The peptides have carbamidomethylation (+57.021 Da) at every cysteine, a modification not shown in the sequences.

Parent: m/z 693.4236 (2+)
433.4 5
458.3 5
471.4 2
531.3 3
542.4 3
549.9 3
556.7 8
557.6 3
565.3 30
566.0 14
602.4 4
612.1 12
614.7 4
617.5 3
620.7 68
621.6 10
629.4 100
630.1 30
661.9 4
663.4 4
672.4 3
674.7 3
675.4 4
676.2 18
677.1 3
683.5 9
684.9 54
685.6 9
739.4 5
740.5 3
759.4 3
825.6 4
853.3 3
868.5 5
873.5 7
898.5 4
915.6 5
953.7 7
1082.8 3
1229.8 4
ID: RFEALAARPVKK (prob. 99%)
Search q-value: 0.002
Species: Acetobacterium wieringae
Observed mass: 1384.833 Da
Stretches of unproven order: A4-L5, P9-K11
Peak annotations:
433.4 5 b3
458.3 5 n/a
471.4 2 y4
531.3 3 n/a
542.4 3 n/a
549.9 3 n/a
556.7 8 n/a
557.6 3 n/a
565.3 30 n/a
566.0 14 n/a
602.4 4 n/a
612.1 12 n/a
614.7 4 n/a
617.5 3 b5
620.7 68 b11²⁺
621.6 10 n/a
629.4 100 n/a
630.1 30 n/a
661.9 4 n/a
663.4 4 n/a
672.4 3 n/a
674.7 3 n/a
675.4 4 n/a
676.2 18 n/a
677.1 3 n/a
683.5 9 n/a
684.9 54 precursor-H2O²⁺
685.6 9 n/a
739.4 5 n/a
740.5 3 n/a
759.4 3 b7
825.6 4 n/a
853.3 3 n/a
868.5 5 n/a
873.5 7 n/a
898.5 4 b8-NH3
915.6 5 b8
953.7 7 y9
1082.8 3 y10
1229.8 4 y11

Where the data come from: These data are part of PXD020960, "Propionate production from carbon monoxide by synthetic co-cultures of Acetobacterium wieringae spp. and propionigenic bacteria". Species in the dataset: Acetobacterium wieringae and Anaerotignum neopropionicum DSM 3847. Experimental condition: strain: Acetobacterium wieringae strain JM + Anaerotignum neopropionicum DSM 3847; material: cell pellet; treatment: carbon monoxide with 20 mM acetate; medium: basal medium with 1 mM formate, 0.1 g/L yeast extract, 20 mM acetate, CO/N2/CO2 (50:30:20) headspace; time: day 4; extract: SDS lysate, in-gel trypsin digest; fraction: gel slice 2. The peptides result from digestion with trypsin. Run on LTQ Orbitrap, fragmented with CID. Fragment masses are of low resolution, good to about 0.5 m/z.